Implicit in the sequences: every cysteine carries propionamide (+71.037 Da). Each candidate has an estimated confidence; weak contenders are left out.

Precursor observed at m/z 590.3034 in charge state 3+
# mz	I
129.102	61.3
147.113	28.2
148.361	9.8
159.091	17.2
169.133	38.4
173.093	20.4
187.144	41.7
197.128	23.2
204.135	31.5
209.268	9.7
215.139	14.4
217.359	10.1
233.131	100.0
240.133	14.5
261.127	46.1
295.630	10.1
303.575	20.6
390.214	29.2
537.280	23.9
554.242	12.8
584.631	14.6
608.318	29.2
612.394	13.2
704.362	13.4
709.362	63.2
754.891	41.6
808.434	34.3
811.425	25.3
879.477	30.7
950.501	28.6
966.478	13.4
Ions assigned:
mz,ion
129.10,y1-H2O
147.11,y1
159.09,imm(W)
173.09,internal TA
187.14,internal LT-CO
197.13,b2-CH4SO
204.14,y2
215.14,internal LT
233.13,a2
261.13,b2
390.21,y3
537.28,y4
584.63,prec-NH3 3+
608.32,y5
704.36,y13 2+
709.36,y6
754.89,y14 2+
808.43,y7
811.43,y15 2+
879.48,y8
950.50,y9
Suggested sequence: M[+15.9949]LTAEEKAAVTAFWGK
ID confidence: 99%
PTMs: oxidation on M1
Elemental formula: C80H125N19O24S
Theoretical neutral mass: 1767.8866 Da
Error: +1.0 ppm
Matched intensity: 82%
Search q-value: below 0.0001
Protein match: Hemoglobin subunit beta (HBB, P02070)
Residues: 1-16
Precursor neutral mass: 1767.888 Da
Stretches of unproven order: A4-K7

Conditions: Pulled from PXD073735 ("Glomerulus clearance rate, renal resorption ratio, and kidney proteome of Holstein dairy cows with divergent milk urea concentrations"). Sample organism: Bos taurus. Conditions of this sample: strain: German Holstein; material: kidney cortex and medulla; medium: total mixed ration, 15% crude protein. Enzyme used for proteolysis: trypsin. Instrument = Q Exactive HF.